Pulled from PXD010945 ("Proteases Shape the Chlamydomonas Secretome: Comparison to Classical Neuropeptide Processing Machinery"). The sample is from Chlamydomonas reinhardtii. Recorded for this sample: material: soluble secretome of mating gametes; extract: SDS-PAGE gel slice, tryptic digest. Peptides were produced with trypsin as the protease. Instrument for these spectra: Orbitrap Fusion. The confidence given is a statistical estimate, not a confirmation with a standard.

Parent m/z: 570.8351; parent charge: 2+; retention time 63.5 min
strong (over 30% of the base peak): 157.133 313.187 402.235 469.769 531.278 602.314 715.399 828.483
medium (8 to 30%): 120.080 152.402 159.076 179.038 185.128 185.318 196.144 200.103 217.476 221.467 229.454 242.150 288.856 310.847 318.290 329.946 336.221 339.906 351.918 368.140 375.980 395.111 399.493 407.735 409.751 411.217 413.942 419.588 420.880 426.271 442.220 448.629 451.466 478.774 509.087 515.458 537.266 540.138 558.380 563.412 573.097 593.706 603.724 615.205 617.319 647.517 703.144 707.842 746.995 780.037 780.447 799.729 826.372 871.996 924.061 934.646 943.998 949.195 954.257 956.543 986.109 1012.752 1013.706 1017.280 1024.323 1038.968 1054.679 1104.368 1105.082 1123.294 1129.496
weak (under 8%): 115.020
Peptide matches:
- LAQLLAEPSAK	firm
Elemental formula: C51H89N13O16
Theoretical neutral mass: 1139.6550 Da
Intensity explained: 35%
Bonds covered: 6 of 10
Protein match: AAA+ ATPase domain-containing protein (CHLRE_17g747247v5, A0A2K3CS49)
Position in protein: 489-499
Organism: Chlamydomonas reinhardtii
Neutral mass: 1139.656 Da
Interpreted peaks:
402.235 y(4)
531.278 y(5)
602.314 y(6)
715.399 y(7)
828.483 y(8)
956.543 y(9)
478.774 y(9)^2
185.128 b(2)
313.187 b(3)
426.271 b(4)
469.769 y(9)-H2O^2
157.133 a(2)